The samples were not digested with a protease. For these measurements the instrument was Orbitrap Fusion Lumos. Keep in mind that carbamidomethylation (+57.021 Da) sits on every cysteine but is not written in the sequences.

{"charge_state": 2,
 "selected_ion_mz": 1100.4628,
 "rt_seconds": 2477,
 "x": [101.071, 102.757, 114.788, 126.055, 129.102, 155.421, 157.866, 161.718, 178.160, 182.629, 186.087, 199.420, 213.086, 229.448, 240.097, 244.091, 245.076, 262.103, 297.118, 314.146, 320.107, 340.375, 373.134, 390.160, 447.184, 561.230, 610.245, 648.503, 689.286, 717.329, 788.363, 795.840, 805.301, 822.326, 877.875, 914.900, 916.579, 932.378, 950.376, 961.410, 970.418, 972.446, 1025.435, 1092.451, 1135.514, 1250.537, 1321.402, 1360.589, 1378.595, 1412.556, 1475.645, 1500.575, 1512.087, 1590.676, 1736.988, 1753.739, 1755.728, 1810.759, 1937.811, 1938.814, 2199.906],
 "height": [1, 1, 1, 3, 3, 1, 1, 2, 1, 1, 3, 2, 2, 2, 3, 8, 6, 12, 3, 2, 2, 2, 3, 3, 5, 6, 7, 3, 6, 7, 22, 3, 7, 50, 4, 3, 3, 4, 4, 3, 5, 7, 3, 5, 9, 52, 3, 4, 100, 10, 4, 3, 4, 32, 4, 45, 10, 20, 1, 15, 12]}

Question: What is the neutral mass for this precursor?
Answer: Result 2198.911 Da; calc: (m/z − 1.00728) × 2.

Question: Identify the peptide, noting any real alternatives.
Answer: SSGSQGGRAPSYDQPDYGQQD 99%

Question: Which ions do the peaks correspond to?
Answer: immonium Q = 101.071 | internal-QG = 186.087 | internal-PD = 213.086 | y2-H2O = 244.091 | y2-NH3 = 245.076 | y2 = 262.103 | internal-GQQ = 314.146 | y3-NH3 = 373.134 | y3 = 390.160 | b5 = 447.184 | b7 = 561.230 | y5 = 610.245 | internal-PDYGQQ = 689.286 | b8 = 717.329 | b9 = 788.363 | b16++ = 795.840 | y7-NH3 = 805.301 | y7 = 822.326 | y8-H2O = 932.378 | y8 = 950.376 | b11 = 972.446 | b20-NH3++ = 1025.435 | b12 = 1135.514 | b13 = 1250.537 | b14-H2O = 1360.589 | b14 = 1378.595 | y12 = 1412.556 | b15 = 1475.645 | b16 = 1590.676 | b17 = 1753.739 | b18 = 1810.759 | b19 = 1938.814 | precursor = 2199.906

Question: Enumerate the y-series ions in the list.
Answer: y2, y3, y5, y7, y8 and y12.